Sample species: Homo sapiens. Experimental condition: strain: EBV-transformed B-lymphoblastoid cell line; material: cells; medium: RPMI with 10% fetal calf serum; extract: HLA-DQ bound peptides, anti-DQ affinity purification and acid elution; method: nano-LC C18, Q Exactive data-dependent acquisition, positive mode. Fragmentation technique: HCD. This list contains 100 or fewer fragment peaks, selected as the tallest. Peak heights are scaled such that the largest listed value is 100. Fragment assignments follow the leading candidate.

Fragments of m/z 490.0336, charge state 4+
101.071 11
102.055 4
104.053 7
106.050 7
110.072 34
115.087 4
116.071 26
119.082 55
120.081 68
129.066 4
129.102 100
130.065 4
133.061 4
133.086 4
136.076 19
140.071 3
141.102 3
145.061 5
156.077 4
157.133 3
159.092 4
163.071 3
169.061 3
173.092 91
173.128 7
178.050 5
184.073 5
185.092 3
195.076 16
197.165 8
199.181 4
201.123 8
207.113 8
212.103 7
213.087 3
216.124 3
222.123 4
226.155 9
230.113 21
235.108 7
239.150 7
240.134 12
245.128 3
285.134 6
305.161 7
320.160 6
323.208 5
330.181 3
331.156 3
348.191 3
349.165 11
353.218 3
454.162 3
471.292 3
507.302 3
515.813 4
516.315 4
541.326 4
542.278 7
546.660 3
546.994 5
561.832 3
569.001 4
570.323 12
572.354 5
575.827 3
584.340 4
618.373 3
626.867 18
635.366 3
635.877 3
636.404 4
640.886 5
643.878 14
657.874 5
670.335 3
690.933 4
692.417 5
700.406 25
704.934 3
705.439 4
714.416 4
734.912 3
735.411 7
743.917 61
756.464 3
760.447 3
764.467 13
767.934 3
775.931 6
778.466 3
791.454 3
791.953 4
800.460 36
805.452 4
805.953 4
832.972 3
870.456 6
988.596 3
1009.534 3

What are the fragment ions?
173.092 y2 +PG
320.160 y3 +F
670.335 y6 +GRH
870.456 y8 +TV
570.323 y10²⁺ +IR
626.867 y11²⁺ +I
700.406 y12²⁺ +F
743.917 y13²⁺ +S
800.460 y14²⁺ +L
230.113 b2 +TQ
471.292 b4 +KL
546.660 b14³⁺
1009.534 y9-NH3
734.912 y13-H2O²⁺
791.454 y14-H2O²⁺
791.953 y14-NH3²⁺
212.103 b2-H2O
213.087 b2-NH3
635.877 b11-NH3²⁺
173.128 internal LS-CO
201.123 internal LS
207.113 internal SF-CO
235.108 internal SF
245.128 internal FP
285.134 internal HF
330.181 internal LSF-H2O
348.191 internal LSF
101.071 Q immonium
110.072 H immonium
120.081 F immonium
546.994 b14³⁺+i

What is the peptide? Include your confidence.
* TQKLSFIIRTVGRHFPG (confidence 99%)

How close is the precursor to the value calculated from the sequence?
The calculated m/z is 490.0337, so the error is -0.2 ppm.

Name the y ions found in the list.
y2, y3, y6, y8, y10, y11, y12, y13 and y14.

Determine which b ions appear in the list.
b2, b4 and b14.

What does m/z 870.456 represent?
m/z 870.456 is assigned as y8, that is, the last 8 residues (TVGRHFPG), charge 1+.